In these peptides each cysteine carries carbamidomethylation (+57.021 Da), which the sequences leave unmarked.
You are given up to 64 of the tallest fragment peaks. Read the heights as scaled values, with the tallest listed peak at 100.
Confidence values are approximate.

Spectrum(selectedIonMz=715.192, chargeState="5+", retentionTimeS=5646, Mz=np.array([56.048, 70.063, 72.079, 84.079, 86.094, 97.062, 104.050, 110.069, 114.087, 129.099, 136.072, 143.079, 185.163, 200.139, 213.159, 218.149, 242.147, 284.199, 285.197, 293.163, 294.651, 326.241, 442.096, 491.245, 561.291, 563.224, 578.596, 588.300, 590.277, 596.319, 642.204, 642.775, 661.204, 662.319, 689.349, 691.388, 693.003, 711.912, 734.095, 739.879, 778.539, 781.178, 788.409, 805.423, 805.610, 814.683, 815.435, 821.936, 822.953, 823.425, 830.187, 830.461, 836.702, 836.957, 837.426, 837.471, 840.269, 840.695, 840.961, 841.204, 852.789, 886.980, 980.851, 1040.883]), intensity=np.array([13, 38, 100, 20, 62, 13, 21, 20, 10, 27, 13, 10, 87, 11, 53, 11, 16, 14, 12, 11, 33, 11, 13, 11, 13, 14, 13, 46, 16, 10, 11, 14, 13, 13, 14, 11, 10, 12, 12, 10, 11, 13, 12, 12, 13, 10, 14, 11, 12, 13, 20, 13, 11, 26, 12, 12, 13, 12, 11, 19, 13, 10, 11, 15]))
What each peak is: no ion series assigned
Possible identities: unassigned

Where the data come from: The sample was obtained from Morus alba. Sample conditions: material: suspension culture cells; extract: total protein, phenol extraction, tryptic digest. Proteins were proteolysed with trypsin. Instrument used: 6550 iFunnel Q-TOF LC/MS. Fragmentation used: CID.